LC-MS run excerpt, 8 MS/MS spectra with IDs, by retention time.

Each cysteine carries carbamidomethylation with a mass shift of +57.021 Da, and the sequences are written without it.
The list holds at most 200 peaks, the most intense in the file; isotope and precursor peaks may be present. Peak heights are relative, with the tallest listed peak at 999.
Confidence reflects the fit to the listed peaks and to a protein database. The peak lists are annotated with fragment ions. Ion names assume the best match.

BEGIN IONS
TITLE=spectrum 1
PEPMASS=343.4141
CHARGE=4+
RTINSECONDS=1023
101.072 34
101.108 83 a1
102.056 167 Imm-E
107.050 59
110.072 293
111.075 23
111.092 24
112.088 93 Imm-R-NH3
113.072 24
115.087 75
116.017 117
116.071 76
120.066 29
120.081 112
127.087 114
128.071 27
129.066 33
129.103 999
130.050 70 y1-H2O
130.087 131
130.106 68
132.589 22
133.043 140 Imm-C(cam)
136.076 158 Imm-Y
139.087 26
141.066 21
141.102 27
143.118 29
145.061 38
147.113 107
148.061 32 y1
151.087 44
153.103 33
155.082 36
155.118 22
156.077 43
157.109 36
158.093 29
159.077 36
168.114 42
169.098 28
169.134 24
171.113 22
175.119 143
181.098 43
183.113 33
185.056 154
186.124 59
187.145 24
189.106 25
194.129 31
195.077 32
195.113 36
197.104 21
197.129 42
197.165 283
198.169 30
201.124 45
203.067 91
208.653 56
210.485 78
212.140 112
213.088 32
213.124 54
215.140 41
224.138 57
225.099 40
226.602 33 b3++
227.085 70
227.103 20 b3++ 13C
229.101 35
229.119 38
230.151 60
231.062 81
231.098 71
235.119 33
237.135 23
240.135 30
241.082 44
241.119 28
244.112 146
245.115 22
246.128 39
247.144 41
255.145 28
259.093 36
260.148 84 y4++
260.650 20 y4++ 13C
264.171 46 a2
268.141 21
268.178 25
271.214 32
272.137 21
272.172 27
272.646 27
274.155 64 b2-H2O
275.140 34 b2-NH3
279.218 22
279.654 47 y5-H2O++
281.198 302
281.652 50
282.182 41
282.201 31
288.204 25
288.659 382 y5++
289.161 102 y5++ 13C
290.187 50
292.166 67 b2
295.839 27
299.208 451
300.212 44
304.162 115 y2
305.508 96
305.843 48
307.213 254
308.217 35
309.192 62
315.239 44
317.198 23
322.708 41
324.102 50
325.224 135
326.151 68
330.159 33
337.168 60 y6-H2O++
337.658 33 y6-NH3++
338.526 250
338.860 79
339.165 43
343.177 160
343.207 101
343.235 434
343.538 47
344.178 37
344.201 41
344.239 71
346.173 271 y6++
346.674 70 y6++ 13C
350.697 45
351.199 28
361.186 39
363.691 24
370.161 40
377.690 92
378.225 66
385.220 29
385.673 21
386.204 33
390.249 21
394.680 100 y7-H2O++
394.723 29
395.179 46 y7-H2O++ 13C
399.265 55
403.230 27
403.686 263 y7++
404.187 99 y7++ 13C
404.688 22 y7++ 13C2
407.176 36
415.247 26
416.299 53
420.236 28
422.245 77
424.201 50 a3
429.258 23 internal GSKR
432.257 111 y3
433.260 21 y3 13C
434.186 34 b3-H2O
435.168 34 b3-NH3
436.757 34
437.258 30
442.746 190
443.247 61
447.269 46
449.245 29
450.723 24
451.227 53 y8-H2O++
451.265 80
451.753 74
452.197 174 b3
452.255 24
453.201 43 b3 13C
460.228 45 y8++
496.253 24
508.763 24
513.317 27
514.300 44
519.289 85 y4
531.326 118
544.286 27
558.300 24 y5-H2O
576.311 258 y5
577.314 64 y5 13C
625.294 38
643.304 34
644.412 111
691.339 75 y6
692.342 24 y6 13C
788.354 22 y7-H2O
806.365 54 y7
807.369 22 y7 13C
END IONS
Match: KYCLDDGSKRE
Assignment confidence: 99%
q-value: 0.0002

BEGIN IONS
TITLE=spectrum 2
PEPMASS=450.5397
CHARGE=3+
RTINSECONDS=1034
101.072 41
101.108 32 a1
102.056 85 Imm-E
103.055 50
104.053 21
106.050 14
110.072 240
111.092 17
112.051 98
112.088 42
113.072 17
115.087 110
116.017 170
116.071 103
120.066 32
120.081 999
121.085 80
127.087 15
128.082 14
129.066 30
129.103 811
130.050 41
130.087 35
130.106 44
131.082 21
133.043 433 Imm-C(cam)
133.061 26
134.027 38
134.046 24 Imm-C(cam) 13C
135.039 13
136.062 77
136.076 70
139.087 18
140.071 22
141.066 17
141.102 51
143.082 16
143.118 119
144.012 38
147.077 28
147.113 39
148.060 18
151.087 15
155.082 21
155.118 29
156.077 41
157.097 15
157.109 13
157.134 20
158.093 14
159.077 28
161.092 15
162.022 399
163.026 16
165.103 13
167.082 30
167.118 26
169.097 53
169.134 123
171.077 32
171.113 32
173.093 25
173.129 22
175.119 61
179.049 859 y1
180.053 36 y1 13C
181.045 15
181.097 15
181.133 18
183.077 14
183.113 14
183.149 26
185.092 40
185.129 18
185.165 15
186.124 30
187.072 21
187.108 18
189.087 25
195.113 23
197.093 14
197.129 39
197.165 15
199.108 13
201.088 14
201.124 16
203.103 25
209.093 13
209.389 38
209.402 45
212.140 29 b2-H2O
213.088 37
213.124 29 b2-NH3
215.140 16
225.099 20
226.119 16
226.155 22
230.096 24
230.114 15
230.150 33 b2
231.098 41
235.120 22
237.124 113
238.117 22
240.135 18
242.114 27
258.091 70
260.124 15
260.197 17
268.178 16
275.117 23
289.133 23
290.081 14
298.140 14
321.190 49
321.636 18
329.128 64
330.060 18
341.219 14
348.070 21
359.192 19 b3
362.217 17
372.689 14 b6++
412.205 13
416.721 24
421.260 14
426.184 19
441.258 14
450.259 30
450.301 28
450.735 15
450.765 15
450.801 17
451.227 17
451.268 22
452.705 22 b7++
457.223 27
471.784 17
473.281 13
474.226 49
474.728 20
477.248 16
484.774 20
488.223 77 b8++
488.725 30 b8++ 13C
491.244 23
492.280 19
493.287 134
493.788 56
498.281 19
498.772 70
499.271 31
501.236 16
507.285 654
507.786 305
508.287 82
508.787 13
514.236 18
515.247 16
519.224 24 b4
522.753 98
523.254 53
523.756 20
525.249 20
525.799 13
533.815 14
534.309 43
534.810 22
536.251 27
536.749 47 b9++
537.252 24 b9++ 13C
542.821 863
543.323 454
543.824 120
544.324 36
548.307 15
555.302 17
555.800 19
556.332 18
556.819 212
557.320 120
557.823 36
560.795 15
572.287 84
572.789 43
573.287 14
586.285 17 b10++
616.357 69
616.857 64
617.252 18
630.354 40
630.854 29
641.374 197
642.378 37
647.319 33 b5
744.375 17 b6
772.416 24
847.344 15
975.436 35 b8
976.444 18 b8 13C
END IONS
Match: KTECKPCAPVC
Assignment confidence: 90%
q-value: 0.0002

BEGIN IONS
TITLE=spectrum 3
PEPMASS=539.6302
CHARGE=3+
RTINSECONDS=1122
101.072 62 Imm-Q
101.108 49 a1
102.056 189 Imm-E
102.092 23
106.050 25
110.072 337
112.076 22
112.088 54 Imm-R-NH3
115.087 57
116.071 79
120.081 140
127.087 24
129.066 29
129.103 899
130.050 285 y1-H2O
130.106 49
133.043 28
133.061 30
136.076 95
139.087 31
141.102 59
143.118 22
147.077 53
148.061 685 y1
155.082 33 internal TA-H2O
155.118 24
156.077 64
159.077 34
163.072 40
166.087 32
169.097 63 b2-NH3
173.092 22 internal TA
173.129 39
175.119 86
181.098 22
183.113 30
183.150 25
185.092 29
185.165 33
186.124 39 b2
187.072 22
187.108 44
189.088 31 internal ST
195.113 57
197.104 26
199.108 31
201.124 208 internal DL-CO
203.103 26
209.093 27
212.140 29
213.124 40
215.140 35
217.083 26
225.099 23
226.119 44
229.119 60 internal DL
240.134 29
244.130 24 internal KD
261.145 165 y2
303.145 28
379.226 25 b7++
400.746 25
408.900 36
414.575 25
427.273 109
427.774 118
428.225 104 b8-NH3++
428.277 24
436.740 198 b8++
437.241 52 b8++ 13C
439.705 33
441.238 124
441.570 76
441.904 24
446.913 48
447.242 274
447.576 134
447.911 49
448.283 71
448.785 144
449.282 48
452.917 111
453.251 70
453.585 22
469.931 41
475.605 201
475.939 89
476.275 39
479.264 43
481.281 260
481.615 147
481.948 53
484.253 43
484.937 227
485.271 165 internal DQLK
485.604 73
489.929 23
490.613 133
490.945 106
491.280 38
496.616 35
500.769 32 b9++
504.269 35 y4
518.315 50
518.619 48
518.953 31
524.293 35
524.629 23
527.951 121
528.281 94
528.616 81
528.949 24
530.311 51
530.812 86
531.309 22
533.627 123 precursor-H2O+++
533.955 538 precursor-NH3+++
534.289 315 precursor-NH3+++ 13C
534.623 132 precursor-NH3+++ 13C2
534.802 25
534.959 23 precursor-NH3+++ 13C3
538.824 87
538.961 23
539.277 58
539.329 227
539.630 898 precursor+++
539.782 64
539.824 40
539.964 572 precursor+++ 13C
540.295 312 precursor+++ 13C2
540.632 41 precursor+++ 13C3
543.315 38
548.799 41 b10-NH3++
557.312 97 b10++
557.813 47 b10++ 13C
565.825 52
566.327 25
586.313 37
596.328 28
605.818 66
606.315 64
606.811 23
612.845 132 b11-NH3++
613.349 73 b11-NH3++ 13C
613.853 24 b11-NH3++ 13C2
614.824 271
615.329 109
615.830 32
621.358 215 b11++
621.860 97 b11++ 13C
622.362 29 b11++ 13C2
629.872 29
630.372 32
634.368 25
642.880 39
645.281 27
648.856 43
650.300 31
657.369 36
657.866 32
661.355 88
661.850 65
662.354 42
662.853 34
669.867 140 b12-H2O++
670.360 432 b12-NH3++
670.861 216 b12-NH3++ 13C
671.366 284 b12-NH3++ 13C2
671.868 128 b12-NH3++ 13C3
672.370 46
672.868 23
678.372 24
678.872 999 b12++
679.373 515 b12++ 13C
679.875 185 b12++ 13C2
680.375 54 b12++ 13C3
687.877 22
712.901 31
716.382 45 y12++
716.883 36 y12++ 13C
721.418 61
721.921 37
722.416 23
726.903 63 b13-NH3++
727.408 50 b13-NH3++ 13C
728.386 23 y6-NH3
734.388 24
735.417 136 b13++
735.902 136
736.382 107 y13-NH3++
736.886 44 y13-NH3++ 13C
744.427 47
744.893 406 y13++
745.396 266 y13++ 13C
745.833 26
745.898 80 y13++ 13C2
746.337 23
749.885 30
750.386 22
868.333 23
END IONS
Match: KGSTARRDQLKDLE
Assignment confidence: 99%
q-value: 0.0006

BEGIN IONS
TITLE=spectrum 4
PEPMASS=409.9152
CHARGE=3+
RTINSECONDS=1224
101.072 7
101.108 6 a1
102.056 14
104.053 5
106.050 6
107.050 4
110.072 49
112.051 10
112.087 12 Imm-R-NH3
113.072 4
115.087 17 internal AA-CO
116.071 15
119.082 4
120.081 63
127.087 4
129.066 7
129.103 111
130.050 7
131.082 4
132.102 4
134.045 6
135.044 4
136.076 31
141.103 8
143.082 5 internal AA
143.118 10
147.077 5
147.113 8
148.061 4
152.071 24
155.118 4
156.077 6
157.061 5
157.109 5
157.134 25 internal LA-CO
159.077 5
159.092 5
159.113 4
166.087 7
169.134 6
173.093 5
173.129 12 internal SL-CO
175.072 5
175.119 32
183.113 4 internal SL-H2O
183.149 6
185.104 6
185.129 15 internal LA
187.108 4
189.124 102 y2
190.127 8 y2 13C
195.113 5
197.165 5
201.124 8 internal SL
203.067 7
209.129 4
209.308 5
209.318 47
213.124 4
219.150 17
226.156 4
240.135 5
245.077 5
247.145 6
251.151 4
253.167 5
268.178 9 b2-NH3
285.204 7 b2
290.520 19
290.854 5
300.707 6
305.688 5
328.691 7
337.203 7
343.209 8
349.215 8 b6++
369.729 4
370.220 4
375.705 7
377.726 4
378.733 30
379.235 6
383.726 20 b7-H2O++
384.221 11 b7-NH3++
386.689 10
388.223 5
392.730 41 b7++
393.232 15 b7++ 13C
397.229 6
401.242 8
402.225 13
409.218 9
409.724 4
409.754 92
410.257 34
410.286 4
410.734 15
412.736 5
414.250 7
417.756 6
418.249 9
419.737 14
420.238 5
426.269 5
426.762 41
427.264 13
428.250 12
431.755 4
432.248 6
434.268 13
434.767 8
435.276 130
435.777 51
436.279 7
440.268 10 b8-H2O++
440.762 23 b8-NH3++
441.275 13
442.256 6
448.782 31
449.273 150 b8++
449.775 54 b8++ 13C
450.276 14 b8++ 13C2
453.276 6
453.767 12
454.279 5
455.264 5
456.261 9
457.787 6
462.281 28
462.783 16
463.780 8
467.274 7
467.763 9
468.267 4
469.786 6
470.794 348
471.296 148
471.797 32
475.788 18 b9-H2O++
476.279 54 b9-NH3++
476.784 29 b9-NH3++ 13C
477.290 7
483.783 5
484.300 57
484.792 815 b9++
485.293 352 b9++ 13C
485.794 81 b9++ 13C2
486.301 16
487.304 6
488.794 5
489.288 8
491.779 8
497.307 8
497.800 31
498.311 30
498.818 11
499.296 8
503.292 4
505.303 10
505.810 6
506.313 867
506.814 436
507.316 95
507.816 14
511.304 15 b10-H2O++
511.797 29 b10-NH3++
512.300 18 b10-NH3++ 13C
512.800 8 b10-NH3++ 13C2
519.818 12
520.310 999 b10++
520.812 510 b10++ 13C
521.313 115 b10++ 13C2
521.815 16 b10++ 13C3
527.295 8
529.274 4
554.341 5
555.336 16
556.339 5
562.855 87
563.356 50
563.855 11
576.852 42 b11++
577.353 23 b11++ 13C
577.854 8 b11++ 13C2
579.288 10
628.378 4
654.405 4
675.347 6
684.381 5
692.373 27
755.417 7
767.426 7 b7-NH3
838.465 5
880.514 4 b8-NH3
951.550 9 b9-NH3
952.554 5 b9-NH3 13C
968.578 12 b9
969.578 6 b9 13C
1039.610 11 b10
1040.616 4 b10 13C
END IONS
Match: KRARANSLAALG
Assignment confidence: 90%
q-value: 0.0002

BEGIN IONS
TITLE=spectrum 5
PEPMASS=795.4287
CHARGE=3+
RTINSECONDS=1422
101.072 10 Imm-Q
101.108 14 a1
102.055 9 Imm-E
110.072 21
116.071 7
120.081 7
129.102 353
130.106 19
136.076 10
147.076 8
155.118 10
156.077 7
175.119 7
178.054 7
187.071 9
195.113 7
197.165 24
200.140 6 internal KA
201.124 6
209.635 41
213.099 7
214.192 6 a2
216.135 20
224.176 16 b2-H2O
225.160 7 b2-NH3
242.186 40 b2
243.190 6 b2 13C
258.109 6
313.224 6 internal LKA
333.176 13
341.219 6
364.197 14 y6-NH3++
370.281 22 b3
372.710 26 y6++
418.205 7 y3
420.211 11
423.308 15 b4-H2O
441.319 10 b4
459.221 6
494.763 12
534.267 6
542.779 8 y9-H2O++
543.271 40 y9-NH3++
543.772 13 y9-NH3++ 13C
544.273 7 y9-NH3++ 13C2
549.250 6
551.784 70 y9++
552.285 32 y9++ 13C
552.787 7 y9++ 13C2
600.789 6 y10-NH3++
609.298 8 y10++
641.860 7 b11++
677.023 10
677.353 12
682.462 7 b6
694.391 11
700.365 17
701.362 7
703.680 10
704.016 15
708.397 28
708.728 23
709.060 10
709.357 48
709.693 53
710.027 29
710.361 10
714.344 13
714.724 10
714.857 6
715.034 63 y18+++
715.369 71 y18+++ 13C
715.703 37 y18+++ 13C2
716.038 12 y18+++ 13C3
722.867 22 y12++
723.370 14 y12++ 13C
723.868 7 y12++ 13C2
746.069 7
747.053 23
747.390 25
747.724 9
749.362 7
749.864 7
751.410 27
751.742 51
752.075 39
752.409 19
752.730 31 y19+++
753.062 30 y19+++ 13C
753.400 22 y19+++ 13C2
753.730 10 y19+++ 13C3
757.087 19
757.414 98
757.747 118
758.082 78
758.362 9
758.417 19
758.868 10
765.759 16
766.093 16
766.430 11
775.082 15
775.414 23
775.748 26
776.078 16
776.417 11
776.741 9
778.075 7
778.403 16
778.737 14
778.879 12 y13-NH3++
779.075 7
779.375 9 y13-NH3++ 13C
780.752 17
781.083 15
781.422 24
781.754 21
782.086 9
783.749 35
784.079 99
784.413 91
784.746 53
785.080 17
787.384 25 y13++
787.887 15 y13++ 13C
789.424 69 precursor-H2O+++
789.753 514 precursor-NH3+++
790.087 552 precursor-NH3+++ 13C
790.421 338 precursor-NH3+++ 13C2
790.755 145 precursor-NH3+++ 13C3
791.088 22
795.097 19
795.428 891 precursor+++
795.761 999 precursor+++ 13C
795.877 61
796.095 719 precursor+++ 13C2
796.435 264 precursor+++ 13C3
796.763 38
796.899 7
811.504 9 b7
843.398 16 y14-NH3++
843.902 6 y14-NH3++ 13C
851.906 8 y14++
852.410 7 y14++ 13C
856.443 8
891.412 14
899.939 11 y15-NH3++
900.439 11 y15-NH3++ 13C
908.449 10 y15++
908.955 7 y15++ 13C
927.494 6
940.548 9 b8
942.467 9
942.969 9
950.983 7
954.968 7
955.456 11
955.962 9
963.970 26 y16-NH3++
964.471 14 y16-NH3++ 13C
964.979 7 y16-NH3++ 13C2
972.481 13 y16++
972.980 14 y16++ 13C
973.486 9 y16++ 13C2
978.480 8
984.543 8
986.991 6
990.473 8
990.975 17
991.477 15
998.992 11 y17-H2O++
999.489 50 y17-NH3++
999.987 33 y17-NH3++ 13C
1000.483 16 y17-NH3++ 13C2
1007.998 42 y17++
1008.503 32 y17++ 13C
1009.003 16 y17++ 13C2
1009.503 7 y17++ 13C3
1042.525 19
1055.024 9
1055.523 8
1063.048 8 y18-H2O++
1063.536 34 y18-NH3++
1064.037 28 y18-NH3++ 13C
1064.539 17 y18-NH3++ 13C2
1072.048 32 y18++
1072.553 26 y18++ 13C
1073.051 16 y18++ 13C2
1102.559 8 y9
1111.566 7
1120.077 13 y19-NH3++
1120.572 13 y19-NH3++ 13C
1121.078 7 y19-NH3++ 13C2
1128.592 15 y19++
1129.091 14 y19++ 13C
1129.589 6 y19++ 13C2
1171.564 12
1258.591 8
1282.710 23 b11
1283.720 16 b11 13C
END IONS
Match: KLKAQLEEARDQTEAVRREN
Assignment confidence: 99%
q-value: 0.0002

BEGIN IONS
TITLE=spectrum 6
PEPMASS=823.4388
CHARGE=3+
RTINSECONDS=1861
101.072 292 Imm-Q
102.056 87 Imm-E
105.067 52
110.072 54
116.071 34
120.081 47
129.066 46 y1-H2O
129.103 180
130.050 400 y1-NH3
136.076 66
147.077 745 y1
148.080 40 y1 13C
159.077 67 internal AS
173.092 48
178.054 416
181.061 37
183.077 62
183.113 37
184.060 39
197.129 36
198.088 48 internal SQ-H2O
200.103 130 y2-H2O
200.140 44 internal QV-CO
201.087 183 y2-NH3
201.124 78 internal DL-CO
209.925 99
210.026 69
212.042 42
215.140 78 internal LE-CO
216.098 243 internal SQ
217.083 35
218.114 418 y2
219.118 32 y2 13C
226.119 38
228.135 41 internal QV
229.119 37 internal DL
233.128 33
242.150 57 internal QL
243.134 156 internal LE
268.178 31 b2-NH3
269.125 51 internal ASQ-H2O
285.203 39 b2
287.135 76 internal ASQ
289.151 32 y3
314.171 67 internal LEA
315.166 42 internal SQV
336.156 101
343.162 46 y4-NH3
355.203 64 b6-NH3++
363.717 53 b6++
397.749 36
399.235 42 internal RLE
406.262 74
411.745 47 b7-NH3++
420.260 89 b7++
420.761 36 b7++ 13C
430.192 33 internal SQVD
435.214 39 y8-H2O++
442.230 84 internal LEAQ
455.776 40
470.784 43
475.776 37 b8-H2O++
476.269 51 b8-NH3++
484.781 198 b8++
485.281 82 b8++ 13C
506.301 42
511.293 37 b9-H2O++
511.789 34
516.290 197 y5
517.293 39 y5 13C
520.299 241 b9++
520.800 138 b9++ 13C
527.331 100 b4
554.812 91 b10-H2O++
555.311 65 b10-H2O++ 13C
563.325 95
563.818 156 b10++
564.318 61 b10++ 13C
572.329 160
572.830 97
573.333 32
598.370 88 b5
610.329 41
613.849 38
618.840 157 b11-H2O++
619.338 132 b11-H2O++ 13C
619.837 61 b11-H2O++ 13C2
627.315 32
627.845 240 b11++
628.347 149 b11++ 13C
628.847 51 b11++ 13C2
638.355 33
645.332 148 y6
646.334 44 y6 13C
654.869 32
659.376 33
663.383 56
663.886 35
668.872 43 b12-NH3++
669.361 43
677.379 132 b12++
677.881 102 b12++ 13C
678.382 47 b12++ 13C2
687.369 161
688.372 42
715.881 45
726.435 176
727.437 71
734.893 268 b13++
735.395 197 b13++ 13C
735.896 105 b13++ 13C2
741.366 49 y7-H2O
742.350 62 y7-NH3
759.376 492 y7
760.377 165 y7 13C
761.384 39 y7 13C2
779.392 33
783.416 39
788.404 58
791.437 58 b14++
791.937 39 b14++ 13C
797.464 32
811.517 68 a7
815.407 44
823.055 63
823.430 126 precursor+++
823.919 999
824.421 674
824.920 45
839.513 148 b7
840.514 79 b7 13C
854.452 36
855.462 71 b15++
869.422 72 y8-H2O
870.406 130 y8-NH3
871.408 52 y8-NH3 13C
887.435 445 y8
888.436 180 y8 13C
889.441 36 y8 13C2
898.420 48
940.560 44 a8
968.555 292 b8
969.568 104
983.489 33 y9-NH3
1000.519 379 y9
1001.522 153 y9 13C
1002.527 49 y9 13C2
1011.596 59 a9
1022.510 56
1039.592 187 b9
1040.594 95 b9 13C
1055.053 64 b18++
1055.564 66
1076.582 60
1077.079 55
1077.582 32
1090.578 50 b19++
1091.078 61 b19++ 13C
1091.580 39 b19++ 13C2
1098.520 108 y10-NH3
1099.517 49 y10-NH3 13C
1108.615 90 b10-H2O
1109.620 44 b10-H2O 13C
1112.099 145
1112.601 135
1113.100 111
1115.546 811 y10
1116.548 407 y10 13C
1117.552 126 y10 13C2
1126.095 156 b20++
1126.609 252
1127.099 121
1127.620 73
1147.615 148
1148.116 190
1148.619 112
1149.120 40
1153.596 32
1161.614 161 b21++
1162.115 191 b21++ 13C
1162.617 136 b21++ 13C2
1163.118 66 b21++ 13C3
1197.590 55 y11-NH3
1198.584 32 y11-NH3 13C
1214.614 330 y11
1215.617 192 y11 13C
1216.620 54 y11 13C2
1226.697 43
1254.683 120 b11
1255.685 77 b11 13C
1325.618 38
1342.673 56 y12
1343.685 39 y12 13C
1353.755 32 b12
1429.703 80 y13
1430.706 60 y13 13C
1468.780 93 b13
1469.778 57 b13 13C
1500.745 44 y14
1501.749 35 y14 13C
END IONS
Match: KRLEAQLEASQVDLQNERAAAQ
Assignment confidence: 99%
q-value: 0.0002

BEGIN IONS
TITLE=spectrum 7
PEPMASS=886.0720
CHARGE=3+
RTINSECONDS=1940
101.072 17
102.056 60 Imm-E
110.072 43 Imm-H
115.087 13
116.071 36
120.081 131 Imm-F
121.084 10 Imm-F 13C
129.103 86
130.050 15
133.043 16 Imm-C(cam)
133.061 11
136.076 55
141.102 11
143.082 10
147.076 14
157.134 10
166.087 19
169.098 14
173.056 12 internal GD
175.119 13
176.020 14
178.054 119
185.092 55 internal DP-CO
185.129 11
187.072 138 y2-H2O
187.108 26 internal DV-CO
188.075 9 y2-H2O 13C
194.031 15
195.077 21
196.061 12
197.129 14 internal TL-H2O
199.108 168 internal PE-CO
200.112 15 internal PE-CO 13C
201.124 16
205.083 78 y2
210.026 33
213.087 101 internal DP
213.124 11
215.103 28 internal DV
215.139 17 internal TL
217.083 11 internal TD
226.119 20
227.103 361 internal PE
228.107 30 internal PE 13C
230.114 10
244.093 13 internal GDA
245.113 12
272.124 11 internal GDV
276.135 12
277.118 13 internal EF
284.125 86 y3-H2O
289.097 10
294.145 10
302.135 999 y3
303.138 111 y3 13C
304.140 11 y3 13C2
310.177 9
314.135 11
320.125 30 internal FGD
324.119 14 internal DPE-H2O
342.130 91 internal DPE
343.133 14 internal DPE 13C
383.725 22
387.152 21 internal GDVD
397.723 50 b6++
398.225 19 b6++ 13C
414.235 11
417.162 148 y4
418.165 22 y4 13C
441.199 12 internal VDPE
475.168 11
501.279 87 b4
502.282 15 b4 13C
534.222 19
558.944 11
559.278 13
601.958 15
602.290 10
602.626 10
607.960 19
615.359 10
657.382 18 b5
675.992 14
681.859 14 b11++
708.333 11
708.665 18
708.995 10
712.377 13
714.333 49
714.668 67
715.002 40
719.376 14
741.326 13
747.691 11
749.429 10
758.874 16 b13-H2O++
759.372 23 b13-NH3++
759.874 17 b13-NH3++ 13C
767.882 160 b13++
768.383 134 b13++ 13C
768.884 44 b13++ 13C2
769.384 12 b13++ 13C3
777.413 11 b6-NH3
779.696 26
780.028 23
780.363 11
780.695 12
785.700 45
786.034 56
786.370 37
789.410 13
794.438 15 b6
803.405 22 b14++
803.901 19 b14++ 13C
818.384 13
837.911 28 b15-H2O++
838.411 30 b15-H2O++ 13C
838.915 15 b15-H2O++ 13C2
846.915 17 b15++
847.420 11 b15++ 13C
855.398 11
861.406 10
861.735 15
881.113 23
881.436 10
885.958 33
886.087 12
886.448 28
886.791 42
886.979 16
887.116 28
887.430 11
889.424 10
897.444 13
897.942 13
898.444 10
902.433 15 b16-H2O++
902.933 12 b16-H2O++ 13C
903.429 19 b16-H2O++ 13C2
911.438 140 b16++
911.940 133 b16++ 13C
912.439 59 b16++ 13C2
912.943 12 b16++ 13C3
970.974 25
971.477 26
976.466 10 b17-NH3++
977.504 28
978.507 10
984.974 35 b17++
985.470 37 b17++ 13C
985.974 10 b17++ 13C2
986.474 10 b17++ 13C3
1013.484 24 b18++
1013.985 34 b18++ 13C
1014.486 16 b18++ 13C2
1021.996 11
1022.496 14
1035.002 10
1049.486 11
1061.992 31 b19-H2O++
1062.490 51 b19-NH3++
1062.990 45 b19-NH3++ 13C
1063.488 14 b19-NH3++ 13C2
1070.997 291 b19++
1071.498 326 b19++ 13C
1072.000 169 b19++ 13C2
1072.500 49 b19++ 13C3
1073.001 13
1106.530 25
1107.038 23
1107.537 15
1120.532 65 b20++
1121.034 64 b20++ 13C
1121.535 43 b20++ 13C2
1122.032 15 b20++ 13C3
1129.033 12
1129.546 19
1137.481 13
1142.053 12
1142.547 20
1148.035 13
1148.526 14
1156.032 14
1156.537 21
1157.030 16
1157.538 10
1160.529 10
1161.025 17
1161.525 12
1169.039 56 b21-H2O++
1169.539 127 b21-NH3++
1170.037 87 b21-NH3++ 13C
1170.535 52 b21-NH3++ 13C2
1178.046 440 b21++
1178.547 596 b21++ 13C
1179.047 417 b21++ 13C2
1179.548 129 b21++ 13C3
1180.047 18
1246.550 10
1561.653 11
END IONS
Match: KRTDRHPPCTLGDASEFGDVDPEG
Assignment confidence: 99%
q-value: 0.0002

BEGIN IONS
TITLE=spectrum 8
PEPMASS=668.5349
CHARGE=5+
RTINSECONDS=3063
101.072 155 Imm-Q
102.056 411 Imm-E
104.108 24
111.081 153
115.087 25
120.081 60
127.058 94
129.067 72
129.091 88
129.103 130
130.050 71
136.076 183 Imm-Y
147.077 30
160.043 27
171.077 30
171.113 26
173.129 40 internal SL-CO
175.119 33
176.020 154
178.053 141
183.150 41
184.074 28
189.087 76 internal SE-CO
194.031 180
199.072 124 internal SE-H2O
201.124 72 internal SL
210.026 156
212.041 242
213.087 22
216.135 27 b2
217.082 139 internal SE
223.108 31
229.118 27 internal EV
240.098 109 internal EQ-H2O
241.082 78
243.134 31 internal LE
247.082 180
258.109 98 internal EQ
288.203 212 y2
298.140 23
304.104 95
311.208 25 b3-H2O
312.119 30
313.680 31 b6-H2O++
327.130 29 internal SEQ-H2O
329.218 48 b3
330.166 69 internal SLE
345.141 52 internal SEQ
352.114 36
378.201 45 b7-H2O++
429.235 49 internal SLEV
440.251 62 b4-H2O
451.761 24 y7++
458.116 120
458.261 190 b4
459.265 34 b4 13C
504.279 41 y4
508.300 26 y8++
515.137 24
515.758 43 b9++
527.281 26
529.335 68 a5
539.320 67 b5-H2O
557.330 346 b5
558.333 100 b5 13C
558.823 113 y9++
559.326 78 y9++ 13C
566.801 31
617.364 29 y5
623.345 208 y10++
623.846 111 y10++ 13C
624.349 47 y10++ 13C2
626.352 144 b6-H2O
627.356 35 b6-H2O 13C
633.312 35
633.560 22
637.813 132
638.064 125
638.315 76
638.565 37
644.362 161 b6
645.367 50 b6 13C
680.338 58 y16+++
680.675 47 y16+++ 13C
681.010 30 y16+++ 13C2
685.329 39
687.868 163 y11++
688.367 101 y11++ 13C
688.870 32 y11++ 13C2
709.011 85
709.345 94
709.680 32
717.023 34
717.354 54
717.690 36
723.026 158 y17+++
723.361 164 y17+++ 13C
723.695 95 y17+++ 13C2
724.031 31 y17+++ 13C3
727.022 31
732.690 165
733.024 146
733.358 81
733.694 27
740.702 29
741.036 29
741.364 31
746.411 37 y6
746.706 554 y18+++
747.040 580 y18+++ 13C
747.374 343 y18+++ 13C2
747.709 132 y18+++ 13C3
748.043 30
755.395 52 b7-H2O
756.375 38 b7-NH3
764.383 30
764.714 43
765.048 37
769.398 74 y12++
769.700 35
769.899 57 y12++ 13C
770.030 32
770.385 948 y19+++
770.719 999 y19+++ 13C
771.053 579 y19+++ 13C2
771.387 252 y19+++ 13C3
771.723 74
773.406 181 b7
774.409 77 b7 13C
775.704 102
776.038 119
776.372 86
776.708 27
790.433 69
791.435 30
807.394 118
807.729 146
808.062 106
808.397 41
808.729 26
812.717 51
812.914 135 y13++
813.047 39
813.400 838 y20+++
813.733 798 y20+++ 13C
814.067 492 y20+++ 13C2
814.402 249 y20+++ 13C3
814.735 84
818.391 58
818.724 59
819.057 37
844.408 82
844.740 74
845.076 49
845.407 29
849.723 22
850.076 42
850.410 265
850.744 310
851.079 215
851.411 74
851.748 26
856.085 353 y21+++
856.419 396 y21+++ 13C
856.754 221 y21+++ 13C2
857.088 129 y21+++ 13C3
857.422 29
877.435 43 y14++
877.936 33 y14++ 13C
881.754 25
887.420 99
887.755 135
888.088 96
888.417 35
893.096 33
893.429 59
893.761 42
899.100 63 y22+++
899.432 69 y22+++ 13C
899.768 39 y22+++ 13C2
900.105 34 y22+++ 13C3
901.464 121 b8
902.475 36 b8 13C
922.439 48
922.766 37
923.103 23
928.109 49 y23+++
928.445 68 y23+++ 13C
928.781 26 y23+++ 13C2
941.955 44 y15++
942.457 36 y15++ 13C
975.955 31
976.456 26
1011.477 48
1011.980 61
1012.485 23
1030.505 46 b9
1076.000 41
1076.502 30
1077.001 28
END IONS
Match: KSLEVSEQEAAQREESYEETIRELTDRL
Assignment confidence: 99%
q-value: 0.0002

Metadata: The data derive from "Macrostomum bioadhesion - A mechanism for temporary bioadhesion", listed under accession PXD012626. Species sampled: Macrostomum lignano. Digestion protease: Lys-N. Run on Q Exactive, fragmented with HCD.